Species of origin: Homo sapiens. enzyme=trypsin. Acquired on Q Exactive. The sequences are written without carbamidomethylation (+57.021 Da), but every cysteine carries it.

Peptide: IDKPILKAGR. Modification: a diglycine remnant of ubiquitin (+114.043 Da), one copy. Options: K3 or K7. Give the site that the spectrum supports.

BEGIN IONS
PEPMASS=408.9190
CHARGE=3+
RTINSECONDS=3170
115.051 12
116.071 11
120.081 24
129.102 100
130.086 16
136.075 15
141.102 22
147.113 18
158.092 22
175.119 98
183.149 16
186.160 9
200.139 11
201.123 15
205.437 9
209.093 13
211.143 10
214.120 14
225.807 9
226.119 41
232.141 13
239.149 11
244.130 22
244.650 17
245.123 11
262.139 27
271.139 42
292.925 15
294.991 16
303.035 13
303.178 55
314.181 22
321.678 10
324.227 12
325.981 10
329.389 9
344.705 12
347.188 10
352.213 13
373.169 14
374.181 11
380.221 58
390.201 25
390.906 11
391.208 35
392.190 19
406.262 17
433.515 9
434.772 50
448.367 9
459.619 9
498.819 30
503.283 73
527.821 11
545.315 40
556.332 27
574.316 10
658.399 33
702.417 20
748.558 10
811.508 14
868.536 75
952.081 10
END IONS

y7++ at 434.772, y4 at 545.315 and y7 at 868.536 can be matched with the modification on K7, but not with it on K3. The modification is located at K7, i.e. IDKPILK[GG]AGR.

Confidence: almost certain
Peak annotations:
- 175.119: y1
- 868.536: y7
- 303.178: y3
- 434.772: y7++
- 545.315: y4
- 658.399: y5
- 498.819: y8++
- 556.332: y9++
- 158.092: y1-NH3
- 201.123: a2
- 232.141: y2
- 324.227: internal PIL